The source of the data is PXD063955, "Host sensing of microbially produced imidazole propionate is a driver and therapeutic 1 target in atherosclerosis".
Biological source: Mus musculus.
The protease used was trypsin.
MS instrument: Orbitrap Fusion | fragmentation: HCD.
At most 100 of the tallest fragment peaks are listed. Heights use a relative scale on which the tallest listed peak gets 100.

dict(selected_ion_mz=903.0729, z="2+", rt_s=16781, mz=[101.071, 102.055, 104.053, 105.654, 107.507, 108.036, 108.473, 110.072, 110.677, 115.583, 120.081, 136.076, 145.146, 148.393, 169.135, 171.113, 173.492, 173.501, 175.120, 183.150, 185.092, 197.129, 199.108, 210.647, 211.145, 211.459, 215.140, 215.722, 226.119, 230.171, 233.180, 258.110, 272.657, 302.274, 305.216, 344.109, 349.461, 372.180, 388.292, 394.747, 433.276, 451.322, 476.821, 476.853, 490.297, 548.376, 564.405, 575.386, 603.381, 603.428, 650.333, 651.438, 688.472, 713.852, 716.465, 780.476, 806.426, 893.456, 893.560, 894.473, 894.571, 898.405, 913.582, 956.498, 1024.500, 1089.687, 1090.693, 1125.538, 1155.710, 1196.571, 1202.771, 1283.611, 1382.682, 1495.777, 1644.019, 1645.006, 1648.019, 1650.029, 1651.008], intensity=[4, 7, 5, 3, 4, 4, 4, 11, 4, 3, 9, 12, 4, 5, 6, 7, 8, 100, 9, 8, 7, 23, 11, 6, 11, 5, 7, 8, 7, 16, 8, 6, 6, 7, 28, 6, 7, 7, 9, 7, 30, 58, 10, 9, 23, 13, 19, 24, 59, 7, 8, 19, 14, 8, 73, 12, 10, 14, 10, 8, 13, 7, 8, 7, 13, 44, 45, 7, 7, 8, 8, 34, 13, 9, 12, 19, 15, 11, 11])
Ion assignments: imm Q at 101.071; imm E at 102.055; intact tag at 305.216; b1 at 433.276; y1 at 451.322; b2 at 490.297; y2 at 564.405; a3 at 575.386; b3 at 603.381; y3 at 651.438; a4 at 688.472; b4 at 716.465; y4 at 780.476; y5 at 893.560; prec-17^2+ at 894.571; y7 at 1089.687; y7 isotope at 1090.693; y8 at 1202.771
What it could be:
#1 [TMTpro]-QGLLPVLESLK[TMTpro] - 0.99
Modified residues: a TMTpro tag on the N-terminus and a TMTpro tag on K11
Calculated monoisotopic mass: 1804.1319 Da
Error: -0.4 ppm
Explained intensity: 43%
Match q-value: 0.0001
Order not shown by the fragments: P5-V6